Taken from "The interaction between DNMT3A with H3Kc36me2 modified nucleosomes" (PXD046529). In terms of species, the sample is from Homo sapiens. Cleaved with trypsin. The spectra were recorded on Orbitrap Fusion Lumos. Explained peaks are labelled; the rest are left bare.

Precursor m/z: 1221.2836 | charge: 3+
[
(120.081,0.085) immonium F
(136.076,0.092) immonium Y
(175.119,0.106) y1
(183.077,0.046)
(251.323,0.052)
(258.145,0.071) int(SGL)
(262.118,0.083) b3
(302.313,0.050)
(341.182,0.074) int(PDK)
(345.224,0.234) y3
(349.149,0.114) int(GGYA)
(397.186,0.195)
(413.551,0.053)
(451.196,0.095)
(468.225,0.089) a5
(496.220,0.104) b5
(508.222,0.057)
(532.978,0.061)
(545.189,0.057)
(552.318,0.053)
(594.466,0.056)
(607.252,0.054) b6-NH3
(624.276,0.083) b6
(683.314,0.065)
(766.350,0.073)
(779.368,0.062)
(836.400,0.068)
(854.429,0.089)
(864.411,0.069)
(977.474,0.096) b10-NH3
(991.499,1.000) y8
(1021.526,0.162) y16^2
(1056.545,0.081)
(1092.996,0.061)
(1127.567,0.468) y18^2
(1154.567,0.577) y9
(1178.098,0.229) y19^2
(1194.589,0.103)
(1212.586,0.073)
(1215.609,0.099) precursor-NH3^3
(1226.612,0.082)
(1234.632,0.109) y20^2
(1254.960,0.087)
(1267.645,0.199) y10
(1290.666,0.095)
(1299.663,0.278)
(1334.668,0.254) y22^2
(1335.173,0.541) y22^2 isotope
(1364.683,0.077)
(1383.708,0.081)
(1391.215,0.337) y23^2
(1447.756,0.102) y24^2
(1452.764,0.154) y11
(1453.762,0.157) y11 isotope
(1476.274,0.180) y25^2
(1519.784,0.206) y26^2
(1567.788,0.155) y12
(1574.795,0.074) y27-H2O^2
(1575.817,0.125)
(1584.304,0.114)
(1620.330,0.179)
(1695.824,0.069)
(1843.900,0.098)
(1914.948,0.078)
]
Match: FGGYAQSGLLAEITPDKAFQDK[Carbamidomethyl]LYPFTWDAVR
Chance of being right: 0.90
Formula: C171H249N41O49
Calculated monoisotopic mass: 3660.8253 Da
Mass error: +1.0 ppm
Matched intensity: 69%
Cleavages seen: 18 of 31
Taxon: Escherichia coli
Observed mass: 3660.829 Da
Order not shown by the fragments: F1-G3, Y4-A5, A11-E12, P15-D16, K17-Q20, P25-D29, A30-V31